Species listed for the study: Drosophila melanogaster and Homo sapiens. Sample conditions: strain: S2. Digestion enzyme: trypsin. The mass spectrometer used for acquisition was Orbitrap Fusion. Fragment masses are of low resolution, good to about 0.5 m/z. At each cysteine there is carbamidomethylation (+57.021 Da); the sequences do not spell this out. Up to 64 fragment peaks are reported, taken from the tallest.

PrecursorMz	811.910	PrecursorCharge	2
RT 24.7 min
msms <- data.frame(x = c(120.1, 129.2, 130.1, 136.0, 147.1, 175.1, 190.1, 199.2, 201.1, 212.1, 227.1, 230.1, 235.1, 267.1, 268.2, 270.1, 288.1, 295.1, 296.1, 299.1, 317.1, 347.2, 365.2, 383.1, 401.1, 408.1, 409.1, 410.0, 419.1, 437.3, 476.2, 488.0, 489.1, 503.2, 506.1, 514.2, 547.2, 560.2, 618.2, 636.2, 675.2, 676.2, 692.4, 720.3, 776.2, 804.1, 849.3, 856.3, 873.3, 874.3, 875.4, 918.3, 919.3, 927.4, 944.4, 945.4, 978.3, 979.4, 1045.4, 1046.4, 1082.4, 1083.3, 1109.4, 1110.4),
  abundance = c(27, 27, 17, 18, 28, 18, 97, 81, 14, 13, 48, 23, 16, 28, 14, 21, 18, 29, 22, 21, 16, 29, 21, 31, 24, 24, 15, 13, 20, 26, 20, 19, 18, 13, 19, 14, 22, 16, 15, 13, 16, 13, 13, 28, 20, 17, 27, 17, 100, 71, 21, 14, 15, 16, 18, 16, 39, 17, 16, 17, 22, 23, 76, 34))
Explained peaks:
- y1, 147.1
- y3, 347.2
- y5, 503.2
- y6, 560.2
- y7, 720.3
- y8, 849.3
- y9, 978.3
- y10, 1109.4
- b2, 227.1
- b4, 401.1
- b5, 514.2
- b4-H2O, 383.1
- b9-H2O, 1045.4
- a2, 199.2
- y9 iso1, 979.4
- y10 iso1, 1110.4
Assignment: LISSIMEECGGVSIK
Confidence: confident
Modifications: only the fixed ones
Formula: C68H119N17O24S2
Calculated monoisotopic mass: 1621.8055 Da
Explained intensity: 32%
Backbone bonds with an ion: 10 of 14
Protein's organism: Drosophila melanogaster
Neutral mass: 1621.805 Da
Order not fixed by the main ion series: G11-V12, S13-I14